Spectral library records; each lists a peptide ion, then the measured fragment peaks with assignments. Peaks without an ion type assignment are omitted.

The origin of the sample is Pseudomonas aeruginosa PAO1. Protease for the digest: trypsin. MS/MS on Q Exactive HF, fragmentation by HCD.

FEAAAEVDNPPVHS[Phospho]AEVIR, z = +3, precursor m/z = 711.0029
110.071 7 imm(H)
115.086 9 int AA-CO
120.081 95 imm(F)
143.082 10 int AA
175.119 19 y1
201.087 11 int EA
214.118 7 int AAA
249.123 86 a2
272.123 9 int EAA
277.118 100 b2
343.161 10 int EAAA
348.155 58 b3
391.197 7 a4
419.191 16 b4
543.805 19 y10-H3PO4++
592.794 66 y10++
600.828 7 y11-H3PO4++
649.815 26 y11++
704.997 7 parent-H2O+++
707.330 17 y12++
754.348 8 y6
756.864 28 y13++
757.366 30 y13++ iso1
793.432 12 y7-H3PO4
807.913 16 y15-H3PO4++
812.378 16 y14-H2O++
821.387 17 y14++
843.430 10 y16-H3PO4++
856.903 47 y15++
878.953 16 y17-H3PO4++
879.455 19 y17-H3PO4++ iso1
891.410 7 y7
892.417 28 y16++
919.433 9 y17-NH3++
927.941 46 y17++
992.455 7 y18++
1086.607 12 y10-H3PO4
1184.580 27 y10
Confidence in the match: almost certain

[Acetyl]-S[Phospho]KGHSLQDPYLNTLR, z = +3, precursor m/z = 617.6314
110.071 5 imm(H)
136.076 23 imm(Y)
175.119 10 y1
201.123 4 int SL
215.139 5 int TL
233.128 21 int PY-CO
240.134 6 b2-H3PO4
244.093 7 int QD
261.123 12 int PY
310.116 5 b5++
338.182 5 int HSL
366.658 5 b6++
381.698 5 b7-H3PO4++
389.250 9 y3
430.685 10 b7++
438.750 73 y7++
439.211 19 b8-H3PO4++
479.193 12 b8-H2O++
479.687 10 b8-NH3++
488.200 57 b8++
496.265 4 y8++
503.293 47 y4
532.190 8 b4
536.726 13 b9++
551.290 6 y9-H2O++
584.975 7 parent-H3PO4+++
634.332 4 b6-H3PO4
714.297 6 b6-H2O
732.307 12 b6
779.441 40 y6
876.493 100 y7
877.410 9 b8-H3PO4
957.379 11 b8-H2O
975.392 34 b8
991.519 25 y8
Confidence in the match: highly likely

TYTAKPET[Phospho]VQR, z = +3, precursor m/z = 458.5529
136.076 28 imm(Y)
173.092 3 int TA
175.119 11 y1
200.139 10 int AK
237.123 100 a2
265.118 14 b2
301.187 4 int TAK
303.177 4 y2
356.194 5 y6-H3PO4++
402.244 5 y3
405.181 6 y6++
420.242 10 y7-H3PO4++
426.236 6 int AKPE
452.549 5 parent-H2O+++
455.760 4 y8-H3PO4++
469.227 10 y7++
485.283 5 y4-H3PO4
504.747 5 y8++
506.282 34 y9-H3PO4++
555.271 28 y9++
587.814 7 y10-H3PO4++
627.796 4 y10-H2O++
636.803 4 y10++
711.378 51 y6-H3PO4
809.355 36 y6
Confidence in the match: almost certain

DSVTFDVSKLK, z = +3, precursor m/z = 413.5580
120.081 34 imm(F)
129.102 21 y1-H2O
130.086 6 y1-NH3
147.113 12 y1
159.113 22 int SV-CO
169.097 5 int SV-H2O
173.128 27 int VT-CO
175.071 79 a2
183.113 2 int VT-H2O
185.056 6 b2-H2O
187.107 10 int SV
201.123 23 int VT
203.066 38 b2
216.134 13 int SK
221.128 86 int TF-CO
238.166 3 y4++
249.123 23 int TF
260.196 11 y2
263.102 7 int FD
284.124 17 b3-H2O
287.700 4 y5++
302.134 5 b3
364.150 15 int TFD
385.172 4 b4-H2O
388.291 4 y3
403.183 4 b4
418.747 28 y7++
430.228 3 int DVSK
460.265 7 y8-H2O++
463.219 3 int VTFD
469.270 54 y8++
475.323 35 y4
509.799 3 y9-H2O++
510.302 3 y9-H2O++ iso1
518.806 10 y9++
574.392 24 y5
671.408 5 y6-H2O
689.418 100 y6
836.487 48 y7
937.533 22 y8
Confidence in the match: almost certain